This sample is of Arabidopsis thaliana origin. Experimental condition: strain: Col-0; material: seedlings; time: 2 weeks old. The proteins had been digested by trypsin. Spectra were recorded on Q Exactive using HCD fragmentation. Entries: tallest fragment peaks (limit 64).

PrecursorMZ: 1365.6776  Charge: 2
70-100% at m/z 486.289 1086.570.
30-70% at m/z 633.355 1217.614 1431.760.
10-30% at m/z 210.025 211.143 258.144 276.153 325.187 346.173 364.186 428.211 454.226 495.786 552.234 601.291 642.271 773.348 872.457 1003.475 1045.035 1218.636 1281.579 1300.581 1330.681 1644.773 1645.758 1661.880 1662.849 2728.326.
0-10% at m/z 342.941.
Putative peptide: ISYYDPDSKMVTLMPVQEFPIEK (prob. 90%)
Modified residues: none; Theoretical neutral mass: 2729.3332 Da; Error: +2.7 ppm; Backbone bonds with an ion: 10 of 22; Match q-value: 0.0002; From protein: Coilin (COIL, Q8RWK8); Residues: 449-471; Observed mass: 2729.341 Da; Residues whose order the peaks leave open: I1-Y3, Y4-D5, P6-K9, M10-V11, P15-E18, P20-I21, E22-K23
Ions assigned:
ion	m/z
y2	276.153
y4	486.289
y5	633.355
y9	1086.570
y10	1217.614
y11	1330.681
y12	1431.760
y14	1661.880
y18^2	1045.035
b3	364.186
b5	642.271
b14	1644.773
y2-H2O	258.144
y7-H2O	872.457
b3-H2O	346.173
b11-H2O	1281.579
PI internal	211.143
PVQ internal	325.187
PDSK internal	428.211
PVQE internal	454.226
PVQEF internal	601.291